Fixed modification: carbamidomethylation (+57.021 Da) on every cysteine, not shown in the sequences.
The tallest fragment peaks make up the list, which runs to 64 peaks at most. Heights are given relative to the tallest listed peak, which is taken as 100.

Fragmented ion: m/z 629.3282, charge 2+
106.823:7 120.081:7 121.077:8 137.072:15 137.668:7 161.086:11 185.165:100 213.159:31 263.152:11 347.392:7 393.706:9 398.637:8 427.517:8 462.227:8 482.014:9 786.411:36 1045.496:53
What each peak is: 462.227 -> y3+ +EWK, 786.411 -> y6+ +PNL, 393.706 -> y6++, 1045.496 -> y9+ +SGD, 213.159 -> b2+ +LV, 185.165 -> a2+
Shortlist: {"LVSGDPNLEWK": "90%"}
Formula: C57H88N14O18; Cleavages seen: 3 of 10; Source protein: ABC transporter domain-containing protein (LOC112291235, A9T1J1); Protein positions: 210-220; Protein's organism: Physcomitrium patens

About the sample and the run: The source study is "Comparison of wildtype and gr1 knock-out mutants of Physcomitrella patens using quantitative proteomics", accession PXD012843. Organism(s): Physcomitrium patens. Sample details: material: protonema; treatment: low light; mixed genotypes: wild type background (plastid roGFP2 sensor line) and gr1 knockout. Peptides were generated by digestion with trypsin. Spectra from Q Exactive, fragmentation method HCD.